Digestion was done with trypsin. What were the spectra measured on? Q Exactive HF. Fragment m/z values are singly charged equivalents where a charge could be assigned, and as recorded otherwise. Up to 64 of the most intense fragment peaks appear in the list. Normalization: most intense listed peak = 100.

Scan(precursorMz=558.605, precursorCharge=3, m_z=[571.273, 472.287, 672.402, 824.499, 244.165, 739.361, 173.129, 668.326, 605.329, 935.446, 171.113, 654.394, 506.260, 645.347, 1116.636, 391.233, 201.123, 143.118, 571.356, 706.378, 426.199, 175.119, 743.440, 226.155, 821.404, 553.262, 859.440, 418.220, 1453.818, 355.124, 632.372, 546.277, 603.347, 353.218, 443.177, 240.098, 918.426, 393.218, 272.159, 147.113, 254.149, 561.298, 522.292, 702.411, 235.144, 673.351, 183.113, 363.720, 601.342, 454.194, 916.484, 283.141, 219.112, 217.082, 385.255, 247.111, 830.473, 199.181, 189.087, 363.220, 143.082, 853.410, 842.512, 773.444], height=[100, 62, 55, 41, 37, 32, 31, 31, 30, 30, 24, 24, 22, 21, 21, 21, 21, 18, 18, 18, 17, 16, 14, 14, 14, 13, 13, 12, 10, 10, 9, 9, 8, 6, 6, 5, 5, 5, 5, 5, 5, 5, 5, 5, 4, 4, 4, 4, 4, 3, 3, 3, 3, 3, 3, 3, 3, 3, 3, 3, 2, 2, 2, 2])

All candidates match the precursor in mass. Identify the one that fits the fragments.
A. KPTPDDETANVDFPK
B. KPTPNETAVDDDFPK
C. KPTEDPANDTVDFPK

C, which is KPTEDPANDTVDFPK. Tally of matched b and y ions: 6 for A, 5 for B and 13 for C.

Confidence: high
Matched peaks: 147.11 is y1+ | 244.17 is y2+ | 391.23 is y3+ | 506.26 is y4+ | 605.33 is y5+ | 706.38 is y6+ | 821.40 is y7+ | 935.45 is y8+ | 226.16 is b2+ | 571.27 is b5+ | 668.33 is b6+ | 739.36 is b7+ | 853.41 is b8+ | 918.43 is y8-NH3+ | 553.26 is b5-H2O+ | 283.14 is int. PAN | 443.18 is int. PTED